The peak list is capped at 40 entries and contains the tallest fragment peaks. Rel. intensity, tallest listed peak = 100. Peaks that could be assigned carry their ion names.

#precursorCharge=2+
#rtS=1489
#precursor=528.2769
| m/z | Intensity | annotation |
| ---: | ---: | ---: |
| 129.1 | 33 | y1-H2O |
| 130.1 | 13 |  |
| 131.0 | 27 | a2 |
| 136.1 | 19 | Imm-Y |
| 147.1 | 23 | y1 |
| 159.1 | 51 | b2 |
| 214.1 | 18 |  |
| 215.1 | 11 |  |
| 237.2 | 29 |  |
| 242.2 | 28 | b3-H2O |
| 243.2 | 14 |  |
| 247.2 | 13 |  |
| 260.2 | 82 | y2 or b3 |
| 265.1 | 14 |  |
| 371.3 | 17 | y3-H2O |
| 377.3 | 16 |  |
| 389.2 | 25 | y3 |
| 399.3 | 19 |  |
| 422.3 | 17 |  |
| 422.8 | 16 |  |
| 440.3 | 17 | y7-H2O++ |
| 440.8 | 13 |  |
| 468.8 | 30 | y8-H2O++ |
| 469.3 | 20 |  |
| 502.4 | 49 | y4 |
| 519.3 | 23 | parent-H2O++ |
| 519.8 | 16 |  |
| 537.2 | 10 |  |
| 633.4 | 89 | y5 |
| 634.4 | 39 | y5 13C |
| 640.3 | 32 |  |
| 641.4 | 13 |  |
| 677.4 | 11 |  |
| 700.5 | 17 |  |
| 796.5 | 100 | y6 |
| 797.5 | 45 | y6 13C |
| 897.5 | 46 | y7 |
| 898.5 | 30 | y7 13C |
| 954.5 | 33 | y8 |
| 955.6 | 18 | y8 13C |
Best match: TGTYMIELK (confidence 99%)
Molecular formula: C47H78N10O15S | Matched intensity: 72% | Backbone bonds with an ion: 7 of 8 | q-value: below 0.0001 | Protein match: Uncharacterized protein (Nmar_1651, A9A1N2) | Location: 129-137 | Species: Nitrosopumilus maritimus | Observed mass: 1054.539 Da | Residues the ladder does not order: E7-L8

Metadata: Sample origin: Nitrosopumilus maritimus SCM1. Cleaved with trypsin. Measured on Orbitrap Fusion. MS2 resolution: low (0.5 m/z tolerance).